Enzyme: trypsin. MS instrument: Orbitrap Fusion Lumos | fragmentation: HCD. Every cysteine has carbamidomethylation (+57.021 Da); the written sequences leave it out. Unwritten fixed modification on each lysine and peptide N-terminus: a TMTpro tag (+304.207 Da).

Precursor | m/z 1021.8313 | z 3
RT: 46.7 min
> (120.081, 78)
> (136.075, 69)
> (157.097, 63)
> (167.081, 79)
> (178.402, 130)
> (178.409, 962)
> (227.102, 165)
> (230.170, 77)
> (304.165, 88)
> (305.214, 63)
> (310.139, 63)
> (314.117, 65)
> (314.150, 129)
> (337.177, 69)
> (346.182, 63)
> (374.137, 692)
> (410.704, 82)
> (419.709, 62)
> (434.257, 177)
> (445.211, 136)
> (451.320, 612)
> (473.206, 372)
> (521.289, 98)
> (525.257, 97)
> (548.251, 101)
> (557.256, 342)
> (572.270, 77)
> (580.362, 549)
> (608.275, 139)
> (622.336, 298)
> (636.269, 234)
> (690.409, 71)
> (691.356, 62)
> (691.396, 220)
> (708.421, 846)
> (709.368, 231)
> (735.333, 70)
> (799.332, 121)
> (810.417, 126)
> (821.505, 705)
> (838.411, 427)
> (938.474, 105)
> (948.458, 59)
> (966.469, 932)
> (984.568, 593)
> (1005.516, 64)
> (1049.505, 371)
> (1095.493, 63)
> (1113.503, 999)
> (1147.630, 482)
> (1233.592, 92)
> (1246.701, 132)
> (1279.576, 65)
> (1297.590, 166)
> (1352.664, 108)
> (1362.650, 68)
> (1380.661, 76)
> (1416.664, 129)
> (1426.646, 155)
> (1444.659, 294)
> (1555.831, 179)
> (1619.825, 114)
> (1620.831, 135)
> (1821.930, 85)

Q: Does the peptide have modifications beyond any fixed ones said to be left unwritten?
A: Yes, modified as follows: oxidation on M7 and oxidation on M13.

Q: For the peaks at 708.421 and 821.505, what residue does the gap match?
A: The spacing of 113.084 matches leucine or isoleucine (L/I), whose residue mass is 113.084.

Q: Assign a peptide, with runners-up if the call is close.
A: ESTSEQM(+15.99)PSFPEM(+15.99)VYYIQEK [0.99]

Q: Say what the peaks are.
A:
y1 +K: 451.320
y2 +E: 580.362
y3 +Q: 708.421
y4 +I: 821.505
y5 +Y: 984.568
y6 +Y: 1147.630
y7 +V: 1246.701
y10 +PEM(+15.99): 1619.825
y10++: 810.417
y14++: 1049.505
b1 +E: 434.257
b2 +S: 521.289
b3 +T: 622.336
b4 +S: 709.368
b5 +E: 838.411
b6 +Q: 966.469
b7 +M(+15.99): 1113.503
b9 +PS: 1297.590
b10 +F: 1444.659
y3-H2O: 690.409
y3-NH3: 691.396
y10-CH4SO: 1555.831
b4-H2O: 691.356
b6-H2O: 948.458
b7-H2O: 1095.493
b9-CH4SO: 1233.592
b9-H2O: 1279.576
b10-CH4SO: 1380.661
b10-H2O: 1426.646
a6: 938.474
a10: 1416.664
internal PE: 227.102
internal PEM(+15.99): 374.137
internal PEM(+15.99)V: 473.206
internal PEM(+15.99)VY: 636.269
internal PEM(+15.99)VYY: 799.332
immonium F: 120.081
immonium Y: 136.075
whole tag: 305.214
y10 isotope: 1620.831

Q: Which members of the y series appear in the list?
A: y1, y2, y3, y4, y5, y6, y7, y10 and y14.

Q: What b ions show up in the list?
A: b1, b2, b3, b4, b5, b6, b7, b9 and b10.